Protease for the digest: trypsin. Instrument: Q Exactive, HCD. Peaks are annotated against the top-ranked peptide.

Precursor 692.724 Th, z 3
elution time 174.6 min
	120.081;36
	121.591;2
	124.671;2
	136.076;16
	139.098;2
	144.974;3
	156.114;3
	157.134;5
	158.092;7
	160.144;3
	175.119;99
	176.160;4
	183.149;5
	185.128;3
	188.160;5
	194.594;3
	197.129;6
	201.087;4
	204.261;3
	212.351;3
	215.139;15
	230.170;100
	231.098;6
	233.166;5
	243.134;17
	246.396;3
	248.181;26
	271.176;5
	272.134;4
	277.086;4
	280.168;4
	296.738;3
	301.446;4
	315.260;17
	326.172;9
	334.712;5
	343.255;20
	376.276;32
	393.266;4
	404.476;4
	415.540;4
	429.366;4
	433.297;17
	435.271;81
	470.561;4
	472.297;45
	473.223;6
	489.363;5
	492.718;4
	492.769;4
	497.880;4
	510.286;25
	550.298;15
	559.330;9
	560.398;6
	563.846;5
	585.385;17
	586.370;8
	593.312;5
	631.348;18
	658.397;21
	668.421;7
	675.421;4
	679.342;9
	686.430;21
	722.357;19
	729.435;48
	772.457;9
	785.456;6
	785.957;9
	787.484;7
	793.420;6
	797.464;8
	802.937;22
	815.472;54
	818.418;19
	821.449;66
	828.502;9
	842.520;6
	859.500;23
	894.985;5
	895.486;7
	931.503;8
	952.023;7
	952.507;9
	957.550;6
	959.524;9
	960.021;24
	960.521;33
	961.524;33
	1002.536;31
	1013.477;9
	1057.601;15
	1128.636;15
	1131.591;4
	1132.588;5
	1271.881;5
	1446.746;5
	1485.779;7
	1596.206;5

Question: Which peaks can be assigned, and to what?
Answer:
175.119,y1
435.271,y3
550.298,y4
679.342,y5
510.286,y8^2+
631.348,y10^2+
802.937,y13^2+
343.255,b1
472.297,b2
585.385,b3
686.430,b4
815.472,b5
1057.601,b7
1128.636,b8
821.449,b12^2+
894.985,b13^2+
158.092,y1-NH3
271.176,y2-NH3
818.418,y6-NH3
931.503,y7-NH3
1002.536,y8-NH3
1131.591,y9-NH3
668.421,b4-H2O
797.464,b5-H2O
315.260,a1
157.134,internal-AI-CO
185.128,internal-AI
197.129,internal-LT-H2O
201.087,internal-EA
215.139,internal-LT
231.098,internal-TE
243.134,internal-EL
473.223,internal-ELTE
120.081,F immonium
230.170,tag ion
895.486,b13^2+ isotope
1132.588,y9-NH3 isotope

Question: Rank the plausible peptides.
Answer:
  [+229.1629]-LELTELEAIREDFLR (99%)

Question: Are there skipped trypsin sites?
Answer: 1 skipped, after R10.

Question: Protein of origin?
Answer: TBC1 domain family member 2B (TBC1D2B, Q9UPU7), residues 930 to 944.